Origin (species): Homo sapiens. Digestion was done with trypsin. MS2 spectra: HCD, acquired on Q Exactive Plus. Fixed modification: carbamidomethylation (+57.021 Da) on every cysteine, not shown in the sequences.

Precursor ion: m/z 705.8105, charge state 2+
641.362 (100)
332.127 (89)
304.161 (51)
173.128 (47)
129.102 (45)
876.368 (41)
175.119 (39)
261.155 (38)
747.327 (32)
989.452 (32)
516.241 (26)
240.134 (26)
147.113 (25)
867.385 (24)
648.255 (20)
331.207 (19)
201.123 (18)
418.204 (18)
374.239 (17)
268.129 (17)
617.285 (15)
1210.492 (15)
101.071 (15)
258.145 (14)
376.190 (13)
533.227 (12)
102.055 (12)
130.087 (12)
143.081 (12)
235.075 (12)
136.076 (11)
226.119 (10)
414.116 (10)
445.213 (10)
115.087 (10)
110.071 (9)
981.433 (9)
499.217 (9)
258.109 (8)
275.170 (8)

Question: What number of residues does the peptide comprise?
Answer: Residue count: 12.

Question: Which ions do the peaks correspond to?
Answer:
- 102.06: imm(E)
- 136.08: imm(Y)
- 173.13: a2
- 175.12: y1
- 201.12: b2
- 304.16: y2
- 499.22: y4-NH3
- 516.24: y4
- 617.29: y5
- 867.39: y7
- 981.43: y8
- 1210.49: y10

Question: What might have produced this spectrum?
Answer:
1. SLDNNYSTPN(+0.98)ER [firm]

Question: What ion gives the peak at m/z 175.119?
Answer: m/z 175.119, ion y1, the last residue (R), charge 1+.